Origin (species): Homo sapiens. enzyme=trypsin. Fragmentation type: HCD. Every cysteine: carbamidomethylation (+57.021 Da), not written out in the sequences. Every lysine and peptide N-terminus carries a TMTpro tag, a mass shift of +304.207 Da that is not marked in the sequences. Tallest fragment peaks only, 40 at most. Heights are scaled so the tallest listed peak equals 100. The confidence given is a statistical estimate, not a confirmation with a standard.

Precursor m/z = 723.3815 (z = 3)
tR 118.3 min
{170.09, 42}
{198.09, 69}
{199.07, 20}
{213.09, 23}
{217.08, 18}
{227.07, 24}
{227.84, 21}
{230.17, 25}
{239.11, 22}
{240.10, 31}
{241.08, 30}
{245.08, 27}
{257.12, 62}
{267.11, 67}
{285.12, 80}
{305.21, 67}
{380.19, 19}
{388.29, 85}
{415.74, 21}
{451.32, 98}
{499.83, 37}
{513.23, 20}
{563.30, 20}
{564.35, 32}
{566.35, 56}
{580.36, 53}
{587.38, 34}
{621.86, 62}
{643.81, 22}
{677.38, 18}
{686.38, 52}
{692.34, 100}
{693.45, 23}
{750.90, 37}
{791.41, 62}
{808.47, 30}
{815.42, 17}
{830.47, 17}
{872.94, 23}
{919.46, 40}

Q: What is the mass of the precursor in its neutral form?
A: By the relation M = (m/z − 1.00728) × 3, M is 2167.123 Da.

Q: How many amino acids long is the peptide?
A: 13 residues in total.

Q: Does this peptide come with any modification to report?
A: The answer is no.

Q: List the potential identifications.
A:
- EEEVQQGQQDLEK (99%)

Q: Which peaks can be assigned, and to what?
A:
b3	692.34
y1	451.32
tag ion	305.21
b4	791.41
y2	580.36
b5	919.46
y4	808.47
y3	693.45
b2	563.30

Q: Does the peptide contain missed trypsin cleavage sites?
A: Missed sites: 0.

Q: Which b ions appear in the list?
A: b2, b3, b4 and b5.

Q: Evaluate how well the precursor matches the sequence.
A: Error in ppm: -1.3 (calculated m/z 723.3824).

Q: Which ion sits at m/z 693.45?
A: The ion observed at m/z 693.45 is y3. It represents the last 3 residues (LEK), charge 1+.